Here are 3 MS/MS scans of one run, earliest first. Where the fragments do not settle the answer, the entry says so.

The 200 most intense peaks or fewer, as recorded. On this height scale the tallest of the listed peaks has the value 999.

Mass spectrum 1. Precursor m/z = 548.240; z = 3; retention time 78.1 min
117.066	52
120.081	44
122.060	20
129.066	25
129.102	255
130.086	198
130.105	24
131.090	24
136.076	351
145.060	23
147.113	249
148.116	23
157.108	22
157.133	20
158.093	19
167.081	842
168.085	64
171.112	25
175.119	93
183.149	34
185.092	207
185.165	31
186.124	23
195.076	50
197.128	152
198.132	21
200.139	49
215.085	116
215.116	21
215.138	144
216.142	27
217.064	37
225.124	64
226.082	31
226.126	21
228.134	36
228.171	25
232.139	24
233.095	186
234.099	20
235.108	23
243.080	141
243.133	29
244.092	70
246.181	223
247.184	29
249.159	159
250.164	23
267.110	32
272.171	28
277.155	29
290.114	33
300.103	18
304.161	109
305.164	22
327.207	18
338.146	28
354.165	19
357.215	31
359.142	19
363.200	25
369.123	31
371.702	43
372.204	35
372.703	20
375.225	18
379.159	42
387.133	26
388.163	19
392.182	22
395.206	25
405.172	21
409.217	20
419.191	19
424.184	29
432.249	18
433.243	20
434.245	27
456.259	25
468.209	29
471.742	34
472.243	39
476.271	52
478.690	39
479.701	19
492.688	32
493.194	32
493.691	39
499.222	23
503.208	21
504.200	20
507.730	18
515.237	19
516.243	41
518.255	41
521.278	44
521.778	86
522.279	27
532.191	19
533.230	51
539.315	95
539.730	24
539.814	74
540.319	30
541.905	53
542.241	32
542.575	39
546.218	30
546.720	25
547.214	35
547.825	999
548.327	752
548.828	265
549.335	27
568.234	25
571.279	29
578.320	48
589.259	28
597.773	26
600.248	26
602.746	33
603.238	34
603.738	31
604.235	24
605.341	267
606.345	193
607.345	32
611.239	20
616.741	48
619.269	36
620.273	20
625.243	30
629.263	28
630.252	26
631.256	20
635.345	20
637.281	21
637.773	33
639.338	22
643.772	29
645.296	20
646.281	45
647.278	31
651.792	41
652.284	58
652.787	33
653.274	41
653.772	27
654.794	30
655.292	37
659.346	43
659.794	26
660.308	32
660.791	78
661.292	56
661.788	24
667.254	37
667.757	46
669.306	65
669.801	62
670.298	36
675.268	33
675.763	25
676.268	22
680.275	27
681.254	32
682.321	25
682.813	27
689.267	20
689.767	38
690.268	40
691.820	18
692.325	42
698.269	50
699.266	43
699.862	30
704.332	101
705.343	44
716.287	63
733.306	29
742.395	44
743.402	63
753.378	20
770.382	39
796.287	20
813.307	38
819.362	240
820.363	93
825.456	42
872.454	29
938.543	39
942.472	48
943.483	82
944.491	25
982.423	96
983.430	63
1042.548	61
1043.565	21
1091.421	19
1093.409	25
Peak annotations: none made
Ranking: unidentified
Precursor neutral mass: 1641.698 Da

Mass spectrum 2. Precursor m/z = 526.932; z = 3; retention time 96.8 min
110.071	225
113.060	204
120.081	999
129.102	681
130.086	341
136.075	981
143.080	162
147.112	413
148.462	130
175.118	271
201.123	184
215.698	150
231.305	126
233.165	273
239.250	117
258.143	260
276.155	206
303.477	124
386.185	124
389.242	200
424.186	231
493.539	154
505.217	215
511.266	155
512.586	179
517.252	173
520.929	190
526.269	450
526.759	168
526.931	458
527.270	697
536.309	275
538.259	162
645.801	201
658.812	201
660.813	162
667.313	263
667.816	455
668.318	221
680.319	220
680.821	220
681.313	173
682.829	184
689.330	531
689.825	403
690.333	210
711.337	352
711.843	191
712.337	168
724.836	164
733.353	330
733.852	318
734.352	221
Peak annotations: none made
Ranking: unidentified
Precursor neutral mass: 1577.774 Da

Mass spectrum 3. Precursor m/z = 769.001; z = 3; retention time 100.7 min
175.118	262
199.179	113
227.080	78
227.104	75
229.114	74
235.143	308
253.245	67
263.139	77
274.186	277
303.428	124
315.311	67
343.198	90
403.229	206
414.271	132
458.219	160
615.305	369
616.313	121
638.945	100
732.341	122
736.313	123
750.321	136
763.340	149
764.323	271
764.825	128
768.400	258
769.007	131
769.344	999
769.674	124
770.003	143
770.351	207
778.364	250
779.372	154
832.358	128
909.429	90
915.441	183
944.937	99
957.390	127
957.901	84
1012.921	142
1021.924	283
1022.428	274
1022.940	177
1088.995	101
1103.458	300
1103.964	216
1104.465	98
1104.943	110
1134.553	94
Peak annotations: none made
Ranking: not identified
Precursor neutral mass: 2303.981 Da

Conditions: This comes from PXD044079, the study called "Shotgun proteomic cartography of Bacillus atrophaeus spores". The sample derives from Bacillus atrophaeus ATCC 9372. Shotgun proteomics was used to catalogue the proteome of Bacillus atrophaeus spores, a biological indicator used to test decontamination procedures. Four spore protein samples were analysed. Digestion: trypsin. The data come from Q Exactive HF.